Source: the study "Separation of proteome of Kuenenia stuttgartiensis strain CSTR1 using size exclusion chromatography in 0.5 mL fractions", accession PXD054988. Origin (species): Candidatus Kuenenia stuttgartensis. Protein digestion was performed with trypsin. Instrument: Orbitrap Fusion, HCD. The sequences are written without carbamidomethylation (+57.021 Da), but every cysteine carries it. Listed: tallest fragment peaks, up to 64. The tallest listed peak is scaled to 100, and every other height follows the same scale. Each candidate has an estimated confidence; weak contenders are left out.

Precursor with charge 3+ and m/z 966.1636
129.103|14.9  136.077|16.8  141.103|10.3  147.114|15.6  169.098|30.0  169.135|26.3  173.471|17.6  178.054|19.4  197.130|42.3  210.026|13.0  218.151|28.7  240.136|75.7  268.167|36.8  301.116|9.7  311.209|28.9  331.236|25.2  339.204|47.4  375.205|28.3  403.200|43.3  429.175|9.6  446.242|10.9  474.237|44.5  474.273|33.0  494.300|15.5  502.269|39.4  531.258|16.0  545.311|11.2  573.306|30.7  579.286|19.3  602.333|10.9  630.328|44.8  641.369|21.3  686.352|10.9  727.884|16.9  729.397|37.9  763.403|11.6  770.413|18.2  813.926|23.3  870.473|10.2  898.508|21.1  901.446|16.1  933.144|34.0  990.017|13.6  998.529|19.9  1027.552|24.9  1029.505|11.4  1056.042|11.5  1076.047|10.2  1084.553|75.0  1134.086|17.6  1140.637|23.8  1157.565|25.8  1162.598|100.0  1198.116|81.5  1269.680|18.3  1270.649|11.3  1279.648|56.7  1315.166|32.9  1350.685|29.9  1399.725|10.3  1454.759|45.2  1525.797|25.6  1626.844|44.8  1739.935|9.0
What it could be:
1. VPAAYAGVGDQQITAGQEIEKEFYLAK: 0.65
2. PVAAYAGVGDQQITAGQEIEKEFYLAK: 0.30
Measured neutral mass: 2895.469 Da
Assigned peaks, assuming the first:
y21(2+): 1162.598
y22(2+): 1198.116
int. PAA: 240.136
y19(2+): 1084.553
y23(2+): 1279.648
b4: 339.204
y12: 1454.759
b7: 630.328
y14: 1626.844
int. PAAYA: 474.237
int. PAAY: 403.200
b2: 197.130
b5: 502.269
b8: 729.397
b3: 268.167
y26(3+): 933.144
a5: 474.273
y24(2+): 1315.166
b6: 573.306
int. PA: 169.098
y25(2+): 1350.685
a4: 311.209
y2: 218.151
a2: 169.135
b12: 1157.565
y13: 1525.797
y3: 331.236
y8: 1027.552
y9: 1140.637
y14(2+): 813.926
y5: 641.369
y7: 898.508
y17(2+): 998.529
y10: 1269.680
y6: 770.413
y20(2+): 1134.086
y12(2+): 727.884
immonium Y: 136.077
b10: 901.446
int. PAAYAG: 531.258
y1: 147.114
y4: 494.300
y1-H2O: 129.103
y17-NH3(2+): 990.017
y13(2+): 763.403
y18(2+): 1056.042
b11: 1029.505
b13: 1270.649
a6: 545.311
a7: 602.333
int. PA-CO: 141.103
y15(2+): 870.473
y19-NH3(2+): 1076.047
int. GDQ: 301.116
int. GDQQ: 429.175
y15: 1739.935